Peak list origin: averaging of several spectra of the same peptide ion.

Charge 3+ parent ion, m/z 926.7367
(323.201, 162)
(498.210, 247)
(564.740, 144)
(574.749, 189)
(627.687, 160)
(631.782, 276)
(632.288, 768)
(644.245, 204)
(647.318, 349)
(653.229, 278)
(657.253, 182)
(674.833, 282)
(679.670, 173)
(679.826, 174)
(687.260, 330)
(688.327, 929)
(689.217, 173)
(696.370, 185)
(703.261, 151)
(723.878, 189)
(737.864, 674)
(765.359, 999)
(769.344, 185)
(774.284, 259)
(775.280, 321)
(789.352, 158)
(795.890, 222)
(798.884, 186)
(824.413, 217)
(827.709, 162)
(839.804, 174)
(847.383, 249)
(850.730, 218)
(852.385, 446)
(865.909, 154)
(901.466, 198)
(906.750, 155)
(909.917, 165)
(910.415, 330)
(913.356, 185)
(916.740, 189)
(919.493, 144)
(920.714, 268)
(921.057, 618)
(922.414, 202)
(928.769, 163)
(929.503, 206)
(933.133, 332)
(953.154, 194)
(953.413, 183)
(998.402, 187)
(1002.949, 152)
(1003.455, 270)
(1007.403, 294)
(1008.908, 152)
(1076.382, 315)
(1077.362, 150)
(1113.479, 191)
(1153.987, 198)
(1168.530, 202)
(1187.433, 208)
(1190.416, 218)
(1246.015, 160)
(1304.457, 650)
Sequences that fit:
1. VHPGC[+57.0215]LTPPSTDIVNDDWSC[+57.0215]YGC[+57.0215]K, strong, 90%
Chemical formula: C118H176N32O40S3
Intensity explained: 43%
Order not fixed by the main ion series: V1-T7, P8-D12, C20-K24
Fragment assignments:
498.210  PPSTD internal
631.782  b12^2
687.260  y5
688.327  b13^2
737.864  b14^2
765.359  b7
774.284  y6
852.385  b16^2
909.917  b17^2
910.415  b17^2 isotope
920.714  parent-H2O^3
921.057  parent-NH3^3
998.402  y17-H2O^2
1002.949  b18^2
1003.455  b18^2 isotope
1007.403  y17^2
1190.416  y9
1304.457  y10

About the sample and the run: The sample was sourced from Zea mays. Acquired with CID fragmentation.